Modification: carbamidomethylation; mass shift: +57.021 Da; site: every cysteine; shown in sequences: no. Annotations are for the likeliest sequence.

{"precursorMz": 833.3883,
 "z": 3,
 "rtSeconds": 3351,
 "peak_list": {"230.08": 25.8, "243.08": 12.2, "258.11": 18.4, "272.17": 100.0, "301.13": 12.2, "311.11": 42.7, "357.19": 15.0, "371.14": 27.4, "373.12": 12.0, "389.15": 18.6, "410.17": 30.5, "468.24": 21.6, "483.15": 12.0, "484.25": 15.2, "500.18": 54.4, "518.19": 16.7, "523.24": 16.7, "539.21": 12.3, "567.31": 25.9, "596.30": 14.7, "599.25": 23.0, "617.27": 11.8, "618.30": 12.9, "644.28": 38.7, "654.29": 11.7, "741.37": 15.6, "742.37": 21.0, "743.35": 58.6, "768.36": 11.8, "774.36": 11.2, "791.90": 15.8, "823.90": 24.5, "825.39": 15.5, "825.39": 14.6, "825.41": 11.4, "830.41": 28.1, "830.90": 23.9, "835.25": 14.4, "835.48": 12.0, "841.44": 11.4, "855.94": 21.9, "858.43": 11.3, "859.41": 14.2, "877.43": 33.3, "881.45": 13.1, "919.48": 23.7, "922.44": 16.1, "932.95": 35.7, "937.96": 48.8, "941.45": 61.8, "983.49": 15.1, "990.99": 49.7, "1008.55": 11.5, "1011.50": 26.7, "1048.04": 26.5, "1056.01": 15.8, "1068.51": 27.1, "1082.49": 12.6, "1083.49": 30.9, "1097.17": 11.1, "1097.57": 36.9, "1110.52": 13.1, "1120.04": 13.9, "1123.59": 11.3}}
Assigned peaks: y10 = 1123.59 | y17^2 = 941.45 | y18^2 +V = 990.99 | b3 +EMQ = 389.15 | b4 +E = 518.19 | b5 +V = 617.27 | y17-17^2 = 932.95 | y20-18^2 = 1110.52 | b2-18 = 243.08 | b3-18 = 371.14 | b4-18 = 500.18 | b5-18 = 599.25
Rank 1: EMQEVEGQTDEVVLDHLHATAF, uncertain, 60%
Precursor neutral mass: 2497.143 Da

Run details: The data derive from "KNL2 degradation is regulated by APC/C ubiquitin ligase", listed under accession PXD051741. The sample comes from Arabidopsis thaliana. Recorded for this sample: extract: IgG bead affinity purification, in-gel tryptic digest. Proteolysis was carried out with trypsin. Acquisition was done on maXis.